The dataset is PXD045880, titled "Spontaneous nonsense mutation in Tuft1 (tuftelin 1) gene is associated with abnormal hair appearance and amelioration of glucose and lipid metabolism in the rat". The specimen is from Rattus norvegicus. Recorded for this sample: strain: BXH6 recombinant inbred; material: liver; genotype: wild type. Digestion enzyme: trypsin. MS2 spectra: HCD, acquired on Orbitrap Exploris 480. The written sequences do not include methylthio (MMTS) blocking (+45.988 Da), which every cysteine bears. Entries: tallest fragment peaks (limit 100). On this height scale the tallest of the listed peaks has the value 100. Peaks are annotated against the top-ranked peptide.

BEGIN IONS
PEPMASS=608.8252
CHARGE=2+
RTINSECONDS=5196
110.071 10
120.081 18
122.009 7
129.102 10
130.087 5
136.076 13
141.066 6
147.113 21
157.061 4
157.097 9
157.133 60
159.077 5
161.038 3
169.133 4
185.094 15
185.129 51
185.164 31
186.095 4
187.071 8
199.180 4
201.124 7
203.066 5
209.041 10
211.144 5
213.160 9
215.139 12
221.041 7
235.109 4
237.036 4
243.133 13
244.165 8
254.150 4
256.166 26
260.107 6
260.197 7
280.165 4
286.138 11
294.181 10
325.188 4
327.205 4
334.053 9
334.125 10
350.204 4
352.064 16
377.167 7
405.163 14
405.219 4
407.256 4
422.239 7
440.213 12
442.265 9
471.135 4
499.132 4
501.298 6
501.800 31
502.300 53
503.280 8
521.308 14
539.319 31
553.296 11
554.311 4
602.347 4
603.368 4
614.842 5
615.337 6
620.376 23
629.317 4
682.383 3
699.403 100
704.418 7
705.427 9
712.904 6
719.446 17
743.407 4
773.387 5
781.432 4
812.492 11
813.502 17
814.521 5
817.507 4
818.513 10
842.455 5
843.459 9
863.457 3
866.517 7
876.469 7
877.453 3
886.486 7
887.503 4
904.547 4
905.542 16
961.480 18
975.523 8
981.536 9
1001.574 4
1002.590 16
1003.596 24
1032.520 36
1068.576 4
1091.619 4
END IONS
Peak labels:
- 147.113: y1+ +K
- 260.197: y2+ +L
- 503.280: y4+ +NE
- 602.347: y5+ +V
- 699.403: y6+ +P
- 350.204: y6++
- 812.492: y7+ +I
- 961.480: y8+ +C
- 1032.520: y9+ +A
- 185.129: b2+ +AL
- 256.166: b3+ +A
- 405.163: b4+ +C
- 129.102: y1-H2O+
- 130.087: y1-NH3+
- 682.383: y6-NH3+
- 157.133: a2+
- 377.167: a4+
- 334.125: int LAC
- 440.213: int PVNE
- 553.296: int PVNEL
Assignment: ALACIPVNELK - confident
Mods: only the fixed ones
Monoisotopic mass: 1215.6356 Da
Precursor error: +0.2 ppm
Share of listed intensity explained: 36%
Species: Rattus norvegicus
Precursor neutral mass: 1215.636 Da
Residues the ladder does not order: A1-L2, N8-E9